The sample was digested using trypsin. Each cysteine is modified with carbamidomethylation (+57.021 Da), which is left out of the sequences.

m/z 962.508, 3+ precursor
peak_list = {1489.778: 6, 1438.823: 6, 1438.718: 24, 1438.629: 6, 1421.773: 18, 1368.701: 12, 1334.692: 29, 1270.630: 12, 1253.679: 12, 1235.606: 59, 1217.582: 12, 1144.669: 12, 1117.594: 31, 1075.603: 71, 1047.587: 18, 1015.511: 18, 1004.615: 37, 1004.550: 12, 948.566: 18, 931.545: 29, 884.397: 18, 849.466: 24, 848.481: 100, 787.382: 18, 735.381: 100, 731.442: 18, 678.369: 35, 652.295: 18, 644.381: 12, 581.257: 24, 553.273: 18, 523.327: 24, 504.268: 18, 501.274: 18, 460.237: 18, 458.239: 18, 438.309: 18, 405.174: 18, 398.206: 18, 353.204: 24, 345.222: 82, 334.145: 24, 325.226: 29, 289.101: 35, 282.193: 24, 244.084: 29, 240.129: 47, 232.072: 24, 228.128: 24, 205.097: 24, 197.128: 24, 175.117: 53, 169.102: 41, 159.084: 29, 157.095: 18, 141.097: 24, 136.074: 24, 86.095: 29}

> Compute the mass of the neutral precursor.
Computed: 2884.502 Da. Method: (m/z − 1.00728) × 3.

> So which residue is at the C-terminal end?
Arginine, written R.

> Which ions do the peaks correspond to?
- 175.117: y1 +R
- 345.222: y3 +AV
- 460.237: y4 +D
- 678.369: y6 +FA
- 735.381: y7 +G
- 848.481: y8 +I
- 1004.550: y10 +GV
- 1075.603: y11 +A
- 1235.606: y12 +C
- 1334.692: y13 +V
- 169.102: b2 +AP
- 240.129: b3 +A
- 731.442: b8
- 931.545: b10 +SL
- 1117.594: b12 +GE
- 1438.718: b15 +YSA
- 1217.582: y12-H2O
- 141.097: a2
- 157.095: GV internal
- 205.097: GF internal
- 232.072: CA internal
- 289.101: CAG internal
- 334.145: FAD internal
- 405.174: FADA internal
- 523.327: PALLAG internal
- 86.095: imm(L/I)
- 136.074: imm(Y)

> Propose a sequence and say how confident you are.
APALLAGHSLGEYSALVCAGVIGFADAVR [99%]

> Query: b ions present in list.
b2, b3, b8, b10, b12 and b15.

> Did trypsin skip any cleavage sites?
None were missed.

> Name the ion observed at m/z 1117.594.
The peak at m/z 1117.594 comes from b12, that is, the first 12 residues (APALLAGHSLGE), charge 1+.